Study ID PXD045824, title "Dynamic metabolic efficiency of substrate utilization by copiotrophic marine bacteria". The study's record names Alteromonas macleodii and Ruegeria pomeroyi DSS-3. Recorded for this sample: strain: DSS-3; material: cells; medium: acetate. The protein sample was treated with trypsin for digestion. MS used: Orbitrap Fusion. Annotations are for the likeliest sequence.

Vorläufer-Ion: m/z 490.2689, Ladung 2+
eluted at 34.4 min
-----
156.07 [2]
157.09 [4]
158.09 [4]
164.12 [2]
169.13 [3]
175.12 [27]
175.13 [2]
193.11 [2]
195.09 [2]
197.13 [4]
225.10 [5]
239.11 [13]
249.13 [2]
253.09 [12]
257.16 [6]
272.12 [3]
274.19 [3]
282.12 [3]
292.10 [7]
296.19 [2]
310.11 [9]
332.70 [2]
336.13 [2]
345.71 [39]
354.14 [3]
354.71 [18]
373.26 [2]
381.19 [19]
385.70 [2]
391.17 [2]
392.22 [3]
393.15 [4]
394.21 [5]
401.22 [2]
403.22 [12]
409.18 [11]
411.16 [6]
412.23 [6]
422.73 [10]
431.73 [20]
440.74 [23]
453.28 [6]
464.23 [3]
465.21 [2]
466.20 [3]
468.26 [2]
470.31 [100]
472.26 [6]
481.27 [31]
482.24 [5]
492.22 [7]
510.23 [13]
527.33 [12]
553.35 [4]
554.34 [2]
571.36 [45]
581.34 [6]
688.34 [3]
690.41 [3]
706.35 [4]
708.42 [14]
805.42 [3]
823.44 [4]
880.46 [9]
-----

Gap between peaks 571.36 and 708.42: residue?
Peak-to-peak difference 137.06; matches histidine (H), residue mass 137.06.

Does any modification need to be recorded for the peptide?
None to report.

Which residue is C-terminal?
R = arginine.

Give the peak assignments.
int PV at 197.13, int DH-CO at 225.10, int HT at 239.11, int DH at 253.09, y2-NH3+ at 257.16, b3+ at 272.12, y2+ at 274.19, int PVV at 296.19, int GDH at 310.11, int DHT-H2O at 336.13, y6-H2O++ at 345.71, int DHT at 354.14, y6++ at 354.71, y3+ at 373.26, a4+ at 381.19, b4-H2O+ at 391.17, b8-H2O++ at 394.21, b4+ at 409.18, int GDHT at 411.16, y7++ at 412.23, y8-H2O++ at 431.73, y8++ at 440.74, y4-NH3+ at 453.28, y4+ at 470.31, prec-H2O++ at 481.27, b5-H2O+ at 492.22, b5+ at 510.23, y5-H2O+ at 553.35, y5+ at 571.36, b7-H2O+ at 688.34, y6-H2O+ at 690.41, b7+ at 706.35, y6+ at 708.42, b8+ at 805.42, y7+ at 823.44, y8+ at 880.46

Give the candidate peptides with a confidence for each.
VGDHTPVVR
Confidence: very high

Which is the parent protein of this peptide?
cytochrome-c oxidase (ctaE, Q5LNY0, Ruegeria pomeroyi), residues 68 to 76.

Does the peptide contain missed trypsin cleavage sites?
None present.